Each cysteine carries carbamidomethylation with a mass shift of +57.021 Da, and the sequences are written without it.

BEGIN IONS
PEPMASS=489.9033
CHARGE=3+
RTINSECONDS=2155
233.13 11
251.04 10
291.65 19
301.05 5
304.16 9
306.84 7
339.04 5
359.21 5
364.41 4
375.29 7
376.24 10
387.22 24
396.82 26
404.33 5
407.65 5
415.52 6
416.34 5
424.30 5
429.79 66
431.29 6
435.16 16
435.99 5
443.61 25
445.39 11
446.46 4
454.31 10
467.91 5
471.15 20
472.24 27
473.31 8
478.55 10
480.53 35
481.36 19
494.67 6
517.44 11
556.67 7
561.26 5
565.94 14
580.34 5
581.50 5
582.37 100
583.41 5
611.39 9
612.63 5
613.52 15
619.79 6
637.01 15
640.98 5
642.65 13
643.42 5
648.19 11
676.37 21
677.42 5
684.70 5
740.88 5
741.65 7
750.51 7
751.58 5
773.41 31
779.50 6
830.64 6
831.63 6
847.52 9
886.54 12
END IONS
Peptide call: KSVDMDPIFMER, 99%
Matched intensity: 38%; Backbone bonds with an ion: 6 of 11; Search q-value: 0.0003; Protein match: Glutamate-1-semialdehyde 2,1-aminomutase (hemL, P30949); Protein positions: 30-41; Protein's organism: Bacillus subtilis; Neutral mass: 1466.688 Da; Residues whose order the peaks leave open: K1-M5, E11-R12
Explained peaks: 582.37: y4+, 773.41: b7+, 396.82: y6++, 387.22: b7++, 676.37: b6+, 291.65: y4++, 435.16: y3+, 886.54: b8+, 517.44: b9++, 445.39: y7-H2O++, 454.31: y7++, 304.16: y2+, 583.41: y4+ isotope, 561.26: b5+, 435.99: y3+ isotope

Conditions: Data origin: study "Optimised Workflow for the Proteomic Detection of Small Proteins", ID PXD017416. Organism(s): Bacillus subtilis subsp. subtilis str. 168. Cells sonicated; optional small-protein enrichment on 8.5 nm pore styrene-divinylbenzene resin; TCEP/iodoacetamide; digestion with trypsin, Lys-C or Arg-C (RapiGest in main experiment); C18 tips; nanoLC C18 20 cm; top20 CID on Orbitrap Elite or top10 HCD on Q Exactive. Recorded for this sample: strain: 168 trp+; material: cells (intracellular proteins); extract: Arg-C digest; method: LTQ Orbitrap Elite, CID. Enzyme: trypsin. MS2 fragmentation method: CID. Fragment m/z values are accurate only to about 0.5.